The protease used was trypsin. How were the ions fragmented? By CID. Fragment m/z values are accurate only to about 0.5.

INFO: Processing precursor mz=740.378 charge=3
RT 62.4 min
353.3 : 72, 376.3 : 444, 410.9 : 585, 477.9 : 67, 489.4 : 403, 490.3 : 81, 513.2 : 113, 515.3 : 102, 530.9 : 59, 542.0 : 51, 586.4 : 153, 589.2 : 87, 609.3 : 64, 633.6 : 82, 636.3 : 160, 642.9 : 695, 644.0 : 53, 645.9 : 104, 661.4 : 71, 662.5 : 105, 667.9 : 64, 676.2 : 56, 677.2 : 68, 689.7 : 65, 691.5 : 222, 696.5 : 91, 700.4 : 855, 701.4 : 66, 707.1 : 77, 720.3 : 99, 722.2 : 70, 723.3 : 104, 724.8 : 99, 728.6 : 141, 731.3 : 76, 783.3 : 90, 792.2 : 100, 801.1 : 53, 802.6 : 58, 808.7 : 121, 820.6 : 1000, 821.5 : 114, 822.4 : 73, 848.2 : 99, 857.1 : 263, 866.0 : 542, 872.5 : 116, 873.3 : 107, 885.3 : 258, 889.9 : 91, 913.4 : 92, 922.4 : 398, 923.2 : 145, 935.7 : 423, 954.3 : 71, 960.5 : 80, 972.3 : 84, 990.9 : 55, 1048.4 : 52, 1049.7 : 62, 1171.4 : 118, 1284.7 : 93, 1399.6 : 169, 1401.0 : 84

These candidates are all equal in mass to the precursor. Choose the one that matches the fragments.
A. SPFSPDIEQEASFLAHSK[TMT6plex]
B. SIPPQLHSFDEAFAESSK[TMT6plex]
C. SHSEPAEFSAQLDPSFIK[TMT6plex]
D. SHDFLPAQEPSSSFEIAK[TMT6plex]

C. Matched b and y ions: 3 for A, 6 for B, 24 for C and 6 for D.

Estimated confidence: 0.99
Peak assignments:
y1: 376.3
y5++: 410.9
b9-H2O++: 477.9
y2: 489.4
y2 isotope: 490.3
b10-H2O++: 513.2
b11++: 586.4
b6: 609.3
y3: 636.3
b12++: 642.9
y10++: 667.9
b13-H2O++: 691.5
b13++: 700.4
b7-H2O: 720.3
y4: 723.3
b15-H2O++: 783.3
b15++: 792.2
y5-H2O: 802.6
y5: 820.6
y5 isotope: 821.5
b16++: 866.0
b8: 885.3
y14++: 889.9
b17-H2O++: 913.4
b17++: 922.4
y6: 935.7
b9: 972.3
y7: 1048.4
b11: 1171.4
b12: 1284.7
b13: 1399.6